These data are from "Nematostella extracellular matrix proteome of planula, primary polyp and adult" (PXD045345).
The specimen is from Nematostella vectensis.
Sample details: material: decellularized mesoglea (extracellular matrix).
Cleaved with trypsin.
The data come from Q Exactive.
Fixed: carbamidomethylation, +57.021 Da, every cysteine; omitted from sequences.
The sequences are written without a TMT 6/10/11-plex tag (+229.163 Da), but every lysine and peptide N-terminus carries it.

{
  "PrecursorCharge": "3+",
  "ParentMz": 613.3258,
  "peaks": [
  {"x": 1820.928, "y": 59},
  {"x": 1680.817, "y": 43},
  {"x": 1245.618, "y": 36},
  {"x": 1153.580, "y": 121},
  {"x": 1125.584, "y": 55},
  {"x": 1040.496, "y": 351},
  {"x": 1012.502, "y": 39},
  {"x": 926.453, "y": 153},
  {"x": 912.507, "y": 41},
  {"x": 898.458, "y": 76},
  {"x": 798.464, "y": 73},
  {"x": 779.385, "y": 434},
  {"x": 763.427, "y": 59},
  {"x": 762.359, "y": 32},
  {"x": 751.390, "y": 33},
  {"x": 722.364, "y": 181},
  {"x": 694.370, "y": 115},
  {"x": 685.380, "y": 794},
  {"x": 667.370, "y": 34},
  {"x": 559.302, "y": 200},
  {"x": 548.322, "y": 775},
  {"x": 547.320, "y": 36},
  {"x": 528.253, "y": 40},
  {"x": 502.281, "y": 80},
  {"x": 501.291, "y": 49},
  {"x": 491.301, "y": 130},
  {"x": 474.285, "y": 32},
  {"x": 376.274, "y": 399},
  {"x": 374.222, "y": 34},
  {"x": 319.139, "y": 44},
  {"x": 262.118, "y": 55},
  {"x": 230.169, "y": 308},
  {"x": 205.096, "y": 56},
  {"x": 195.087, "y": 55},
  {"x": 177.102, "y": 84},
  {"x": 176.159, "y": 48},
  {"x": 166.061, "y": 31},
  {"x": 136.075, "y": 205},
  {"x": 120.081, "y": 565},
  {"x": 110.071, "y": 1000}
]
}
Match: GSQGYGFNLHGDK
How sure: 99%
Close rivals: none in contention
PTMs: only the fixed ones; Precursor mass error: +1.7 ppm; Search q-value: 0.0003; Protein: PDZ domain-containing protein (NEMVEDRAFT_v1g29735, A7S1S4); Protein's organism: Nematostella vectensis; Measured neutral mass: 1836.956 Da; Residues whose order the peaks leave open: G1-S2
Ion assignments:
- 110.071: imm. H
- 120.081: imm. F
- 136.075: imm. Y
- 177.102: int(GF-CO)
- 195.087: int(HG)
- 205.096: int(GF)
- 230.169: tag ion
- 262.118: int(FN)
- 319.139: int(GFN)
- 374.222: b2+
- 376.274: y1+
- 474.285: a3+
- 491.301: y2+
- 502.281: b3+
- 548.322: y3+
- 559.302: b4+
- 667.370: y4-H2O+
- 685.380: y4+
- 694.370: a5+
- 722.364: b5+
- 751.390: a6+
- 762.359: b6-NH3+
- 779.385: b6+
- 798.464: y5+
- 898.458: a7+
- 912.507: y6+
- 926.453: b7+
- 1012.502: a8+
- 1040.496: b8+
- 1125.584: a9+
- 1153.580: b9+